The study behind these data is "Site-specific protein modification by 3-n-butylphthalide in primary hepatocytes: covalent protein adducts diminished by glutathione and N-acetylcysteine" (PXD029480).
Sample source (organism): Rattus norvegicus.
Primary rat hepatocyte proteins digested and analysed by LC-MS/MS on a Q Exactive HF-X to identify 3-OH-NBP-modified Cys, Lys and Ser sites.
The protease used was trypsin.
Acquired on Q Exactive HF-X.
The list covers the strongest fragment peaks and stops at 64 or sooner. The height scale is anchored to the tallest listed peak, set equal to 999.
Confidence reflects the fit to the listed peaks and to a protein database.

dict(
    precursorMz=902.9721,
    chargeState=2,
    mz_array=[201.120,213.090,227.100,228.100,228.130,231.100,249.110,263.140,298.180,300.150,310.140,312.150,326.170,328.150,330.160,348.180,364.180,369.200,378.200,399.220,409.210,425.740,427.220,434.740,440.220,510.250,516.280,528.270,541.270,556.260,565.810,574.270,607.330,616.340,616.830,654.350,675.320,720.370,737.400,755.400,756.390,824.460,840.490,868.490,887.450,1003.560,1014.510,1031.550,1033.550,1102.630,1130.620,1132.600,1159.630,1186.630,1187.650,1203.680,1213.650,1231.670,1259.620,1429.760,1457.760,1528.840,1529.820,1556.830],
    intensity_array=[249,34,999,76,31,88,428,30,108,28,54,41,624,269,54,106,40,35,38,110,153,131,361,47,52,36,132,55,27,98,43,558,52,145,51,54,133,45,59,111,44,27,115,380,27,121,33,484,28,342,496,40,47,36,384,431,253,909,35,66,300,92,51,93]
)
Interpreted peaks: internal PE = 227.100 | y2-H2O = 231.100 | y2 = 249.110 | internal YV = 263.140 | internal PET-H2O = 310.140 | internal PEV = 326.170 | internal PET = 328.150 | y3-H2O = 330.160 | y3 = 348.180 | internal TLY = 378.200 | b8-H2O 2+ = 425.740 | internal VTPE = 427.220 | b8 2+ = 434.740 | b4 = 440.220 | b9 2+ = 516.280 | b5 = 541.270 | y5-H2O = 556.260 | b10 2+ = 565.810 | y5 = 574.270 | b11-H2O 2+ = 607.330 | b11 2+ = 616.340 | b6 = 654.350 | y6 = 675.320 | b13-H2O 2+ = 720.370 | b7-H2O = 737.400 | b7 = 755.400 | y7-H2O = 756.390 | a8 = 840.490 | b8 = 868.490 | a9 = 1003.560 | b9-NH3 = 1014.510 | b9 = 1031.550 | a10 = 1102.630 | b10 = 1130.620 | b11-H2O = 1213.650 | b11 = 1231.670 | a13 = 1429.760 | b13 = 1457.760 | a14 = 1528.840 | b14 = 1556.830
Hits: {"RGPETLTLYVTPEVTE": 0.99}
Mods: none
Chemical formula: C80H129N19O28
Mass error: +2.3 ppm
Intensity explained: 80%
Cleavages seen: 10 of 15
Protein match: Serine protease HTRA2, mitochondrial (Htra2, F7FLZ6)
Residues: 443-458
Taxon: Rattus norvegicus
Residues whose order the peaks leave open: R1-E4, P12-E13, T15-E16